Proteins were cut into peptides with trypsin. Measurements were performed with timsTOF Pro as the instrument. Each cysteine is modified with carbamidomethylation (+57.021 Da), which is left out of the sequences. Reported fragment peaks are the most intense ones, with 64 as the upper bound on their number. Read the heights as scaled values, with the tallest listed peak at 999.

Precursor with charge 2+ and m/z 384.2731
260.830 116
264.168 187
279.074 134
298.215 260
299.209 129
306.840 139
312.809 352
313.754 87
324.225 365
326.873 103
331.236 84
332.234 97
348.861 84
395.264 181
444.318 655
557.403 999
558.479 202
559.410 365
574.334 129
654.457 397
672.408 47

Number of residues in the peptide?
A total of 7 residues.

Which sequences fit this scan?
LPLLALK
ID confidence: 0.95

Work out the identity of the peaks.
298.215: internal LLA, 324.225: b3, 331.236: y3, 395.264: internal PLLA, 444.318: y4, 557.403: y5, 654.457: y6

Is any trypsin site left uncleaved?
Count: 0.